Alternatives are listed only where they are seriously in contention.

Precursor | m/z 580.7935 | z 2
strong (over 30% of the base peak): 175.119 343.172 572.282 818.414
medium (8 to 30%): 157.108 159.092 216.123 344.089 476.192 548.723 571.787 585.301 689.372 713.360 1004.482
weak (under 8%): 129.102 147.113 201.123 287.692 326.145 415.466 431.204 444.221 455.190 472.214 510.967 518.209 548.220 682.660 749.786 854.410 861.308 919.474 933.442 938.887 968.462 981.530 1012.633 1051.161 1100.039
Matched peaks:
- y1 +R, 175.119
- y5, 689.372
- y6 +E, 818.414
- y7 +D, 933.442
- y8 +A, 1004.482
- b3 +RAD, 343.172
- b4 +E, 472.214
- b5 +I, 585.301
- b6 +Q, 713.360
- y1-H2O, 157.108
- y3-NH3, 431.204
- b3-NH3, 326.145
- b4-NH3, 455.190
- b8-H2O, 968.462
- a4, 444.221
- prec-H2O²⁺, 571.787
- prec-NH3²⁺, 572.282
- imm(W), 159.092
Assignment: RADEIQWSR
Confidence: 0.99
Alternative assignments: -
Chemical formula: C49H77N17O16
Theoretical neutral mass: 1159.5734 Da
Cleavages seen: 7 of 8
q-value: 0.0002
From protein: Isocitrate lyase (THSYN_16275, A0A2K8UAA6)
Location: 130-138
Observed mass: 1159.572 Da

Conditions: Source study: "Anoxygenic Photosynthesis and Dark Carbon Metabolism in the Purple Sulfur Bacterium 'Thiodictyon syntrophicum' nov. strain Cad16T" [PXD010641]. The origin of the sample is Candidatus Thiodictyon syntrophicum str. Cad16. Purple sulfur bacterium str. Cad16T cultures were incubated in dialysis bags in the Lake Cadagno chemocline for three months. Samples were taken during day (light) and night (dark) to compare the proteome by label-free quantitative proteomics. Cell pellets lysed in sodium deoxycholate, sonicated, digested with iST kit; nanoLC C18 column, Q Exactive DDA, label-free quantification with MaxQuant. Sample details: strain: Cad16T; genome: GCA_002813775.1; material: cells from in situ dialysis bag culture; medium: autotrophic Pfennig's medium II; setting: Lake Cadagno chemocline, in situ. Proteins were digested with trypsin. Instrument and fragmentation method: Q Exactive, HCD.